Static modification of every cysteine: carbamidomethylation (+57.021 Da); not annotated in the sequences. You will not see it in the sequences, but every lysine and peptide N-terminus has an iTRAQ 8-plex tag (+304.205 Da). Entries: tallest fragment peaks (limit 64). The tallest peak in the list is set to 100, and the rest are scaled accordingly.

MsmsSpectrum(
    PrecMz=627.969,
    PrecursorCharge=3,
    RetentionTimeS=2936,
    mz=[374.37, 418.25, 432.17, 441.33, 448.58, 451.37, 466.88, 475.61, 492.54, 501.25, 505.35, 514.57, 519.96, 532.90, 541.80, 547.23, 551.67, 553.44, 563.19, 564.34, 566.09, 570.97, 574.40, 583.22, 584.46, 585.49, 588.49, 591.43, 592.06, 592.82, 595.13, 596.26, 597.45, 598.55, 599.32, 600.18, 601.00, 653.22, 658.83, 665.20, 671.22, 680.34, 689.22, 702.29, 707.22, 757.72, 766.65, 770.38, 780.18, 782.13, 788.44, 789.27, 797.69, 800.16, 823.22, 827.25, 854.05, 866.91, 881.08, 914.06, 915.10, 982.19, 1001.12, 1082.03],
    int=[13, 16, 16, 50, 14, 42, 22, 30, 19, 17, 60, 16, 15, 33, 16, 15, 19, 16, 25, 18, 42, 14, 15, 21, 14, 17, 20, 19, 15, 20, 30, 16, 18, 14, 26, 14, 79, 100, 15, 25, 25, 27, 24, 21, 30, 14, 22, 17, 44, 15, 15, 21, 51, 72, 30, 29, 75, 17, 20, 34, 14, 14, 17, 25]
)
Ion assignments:
  451.37 y_3
  566.09 y_4
  653.22 y_5
  800.16 y_6
  914.06 y_7
  1001.12 y_8
  501.25 y_8(2+)
  551.67 y_9(2+)
  689.22 y_11(2+)
  505.35 b_2
  665.20 b_3
  780.18 b_4
  541.80 b_7(2+)
  658.83 b_9(2+)
  797.69 b_11(2+)
  854.05 b_12(2+)
  475.61 b_6-18(2+)
  707.22 b_10-18(2+)
  915.10 y_7 iso1
Best match: SICDTSNFSDYIR - very high, 99%
Molecular formula: C73[13C]7H124N21[15N]O28S | Share of listed intensity explained: 43% | Bond coverage: 11 of 12 | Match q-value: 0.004 | From protein: Ubiquitin-like modifier-activating enzyme 1 (Uba1, Q5U300) | Neutral mass: 1880.885 Da | Order not fixed by the main ion series: S1-I2

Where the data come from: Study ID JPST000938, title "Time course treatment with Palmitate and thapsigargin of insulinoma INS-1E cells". Sample: Rattus rattus. Experimental condition: material: INS-1E insulinoma cells; strain: INS-1E. Protein digestion was performed with trypsin. The spectra come from LTQ Orbitrap Velos, and fragmentation was by CID. Low-resolution MS/MS; allow 0.5 m/z on fragment masses.